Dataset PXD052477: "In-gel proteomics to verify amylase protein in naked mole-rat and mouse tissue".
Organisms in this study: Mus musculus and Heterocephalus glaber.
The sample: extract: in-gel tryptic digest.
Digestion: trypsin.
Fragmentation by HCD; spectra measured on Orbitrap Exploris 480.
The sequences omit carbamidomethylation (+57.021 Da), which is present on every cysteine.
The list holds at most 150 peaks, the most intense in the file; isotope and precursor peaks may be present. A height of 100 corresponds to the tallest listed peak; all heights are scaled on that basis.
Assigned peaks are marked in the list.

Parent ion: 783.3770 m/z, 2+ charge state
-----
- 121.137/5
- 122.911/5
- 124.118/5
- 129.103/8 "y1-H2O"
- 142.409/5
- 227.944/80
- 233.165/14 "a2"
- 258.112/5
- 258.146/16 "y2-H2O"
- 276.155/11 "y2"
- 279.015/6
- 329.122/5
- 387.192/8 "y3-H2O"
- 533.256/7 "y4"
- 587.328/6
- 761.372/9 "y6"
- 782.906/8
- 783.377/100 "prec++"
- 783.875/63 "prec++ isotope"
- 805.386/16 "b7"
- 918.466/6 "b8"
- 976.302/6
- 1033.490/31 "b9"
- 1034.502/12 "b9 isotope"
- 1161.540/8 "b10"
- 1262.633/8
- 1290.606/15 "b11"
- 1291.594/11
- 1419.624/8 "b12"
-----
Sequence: IFSGREDLDQEEK (very high)
Molecular formula: C66H104N18O26
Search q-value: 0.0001
Protein match: Uncharacterized protein KIAA0513 homolog isoform X1 (Kiaa0513, A0AAX6SRH2)
Location: 106-118
Taxon: Heterocephalus glaber
Neutral mass: 1564.739 Da